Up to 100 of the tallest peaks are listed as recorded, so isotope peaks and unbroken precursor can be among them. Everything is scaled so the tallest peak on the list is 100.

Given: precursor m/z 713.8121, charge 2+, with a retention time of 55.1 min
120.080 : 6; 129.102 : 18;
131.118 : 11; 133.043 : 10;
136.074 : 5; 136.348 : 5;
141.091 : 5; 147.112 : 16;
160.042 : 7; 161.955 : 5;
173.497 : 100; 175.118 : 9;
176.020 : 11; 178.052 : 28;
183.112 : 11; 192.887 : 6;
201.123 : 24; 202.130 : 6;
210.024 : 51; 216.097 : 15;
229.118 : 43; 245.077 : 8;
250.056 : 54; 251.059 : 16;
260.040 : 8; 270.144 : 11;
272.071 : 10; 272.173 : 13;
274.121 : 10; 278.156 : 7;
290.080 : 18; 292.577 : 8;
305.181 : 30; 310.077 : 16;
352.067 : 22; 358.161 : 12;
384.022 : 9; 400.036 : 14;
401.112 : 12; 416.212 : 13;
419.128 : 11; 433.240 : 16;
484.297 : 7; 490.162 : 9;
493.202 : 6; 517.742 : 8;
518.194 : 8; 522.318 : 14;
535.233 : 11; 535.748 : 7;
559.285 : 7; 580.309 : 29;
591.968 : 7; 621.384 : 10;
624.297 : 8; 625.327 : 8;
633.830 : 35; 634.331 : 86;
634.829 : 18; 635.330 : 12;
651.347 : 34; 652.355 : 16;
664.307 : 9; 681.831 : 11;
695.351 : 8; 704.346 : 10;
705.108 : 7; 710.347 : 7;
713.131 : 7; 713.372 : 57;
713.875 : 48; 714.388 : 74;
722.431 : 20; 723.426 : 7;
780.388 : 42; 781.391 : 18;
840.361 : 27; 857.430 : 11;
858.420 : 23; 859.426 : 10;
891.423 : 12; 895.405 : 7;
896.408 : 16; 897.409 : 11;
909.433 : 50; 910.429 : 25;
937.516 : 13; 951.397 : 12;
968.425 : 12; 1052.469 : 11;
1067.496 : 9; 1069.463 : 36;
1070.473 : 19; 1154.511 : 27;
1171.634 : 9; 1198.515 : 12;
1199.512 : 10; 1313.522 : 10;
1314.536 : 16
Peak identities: 147.112 -> y1; 305.181 -> y3; 433.240 -> y4; 580.309 -> y5; 651.347 -> y6; 780.388 -> y7; 909.433 -> y8; 1069.463 -> y9; 535.233 -> y9(2+); 1198.515 -> y10; 1313.522 -> y11; 229.118 -> b2; 358.161 -> b3; 518.194 -> b4; 129.102 -> y1-H2O; 416.212 -> y4-NH3; 891.423 -> y8-H2O; 201.123 -> a2; 490.162 -> int C[+57.0215]EEA; 120.080 -> imm. F; 133.043 -> imm. C(cam); 652.355 -> y6 iso1; 781.391 -> y7 iso1; 910.429 -> y8 iso1; 1070.473 -> y9 iso1; 1199.512 -> y10 iso1; 1314.536 -> y11 iso1
Peptide: LDEC[+57.0215]EEAFQGTK - confident
Molecular formula: C59H91N15O24S | Monoisotopic mass: 1425.6082 Da | Error: +1.0 ppm | Bond coverage: 10 of 11 | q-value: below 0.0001 | Protein: Proteasome activator complex subunit 3 (Psme3, P61290) | Residues: 89-100 | Taxon: Mus musculus

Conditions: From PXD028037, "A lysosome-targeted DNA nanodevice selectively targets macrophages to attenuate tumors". This sample is of Mus musculus origin. The enzyme used for digestion was trypsin. Mass spectrometer: Orbitrap Fusion Lumos. Fragmentation method: HCD.